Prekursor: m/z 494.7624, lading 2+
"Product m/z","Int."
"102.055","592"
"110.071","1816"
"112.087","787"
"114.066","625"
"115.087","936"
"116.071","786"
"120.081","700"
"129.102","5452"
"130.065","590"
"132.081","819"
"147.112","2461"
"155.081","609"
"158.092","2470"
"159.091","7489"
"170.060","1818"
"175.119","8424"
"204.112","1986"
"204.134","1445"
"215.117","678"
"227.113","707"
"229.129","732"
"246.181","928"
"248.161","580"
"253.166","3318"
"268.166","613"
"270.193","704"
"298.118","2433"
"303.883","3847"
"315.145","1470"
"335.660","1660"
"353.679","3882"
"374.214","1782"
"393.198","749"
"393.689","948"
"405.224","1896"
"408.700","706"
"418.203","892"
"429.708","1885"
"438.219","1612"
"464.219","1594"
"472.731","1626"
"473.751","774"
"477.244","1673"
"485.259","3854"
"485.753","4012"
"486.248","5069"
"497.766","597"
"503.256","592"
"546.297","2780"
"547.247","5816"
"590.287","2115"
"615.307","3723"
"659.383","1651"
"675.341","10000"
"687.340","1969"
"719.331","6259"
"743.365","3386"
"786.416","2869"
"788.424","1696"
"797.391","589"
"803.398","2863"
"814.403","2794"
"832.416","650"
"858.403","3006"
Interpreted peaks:
| m/z | ion |
|---|---|
| 175.119 | y1 |
| 374.214 | y3 |
| 503.256 | y4 |
| 590.287 | y5 |
| 719.331 | y6 |
| 438.219 | y7^2 |
| 270.193 | b2 |
| 615.307 | b5 |
| 743.365 | b6 |
| 814.403 | b7 |
| 158.092 | y1-17 |
| 229.129 | y2-17 |
| 858.403 | y7-17 |
| 429.708 | y7-17^2 |
| 253.166 | b2-17 |
| 485.753 | prec-18^2 |
| 486.248 | prec-17^2 |
| 102.055 | imm. E |
| 112.087 | imm. R-17 |
Proposed peptides:
#1 LRESEQAR | secure, 99%
Elemental formula: C39H69N15O15
Error: +0.5 ppm
Intensity explained: 37%
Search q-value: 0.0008
Taxon: Homo sapiens
Precursor neutral mass: 987.510 Da
Order not fixed by the main ion series: none

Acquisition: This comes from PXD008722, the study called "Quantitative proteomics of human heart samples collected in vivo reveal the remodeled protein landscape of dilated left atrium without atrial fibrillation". Species of origin: Homo sapiens. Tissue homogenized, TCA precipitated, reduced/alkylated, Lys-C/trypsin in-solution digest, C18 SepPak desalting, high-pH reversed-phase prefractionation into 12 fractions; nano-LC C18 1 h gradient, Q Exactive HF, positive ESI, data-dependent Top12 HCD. Sample details: material: right atrium biopsy; clinical group: mitral valve regurgitation; fraction: 5. The digest was prepared with trypsin. Fragmentation was carried out by HCD.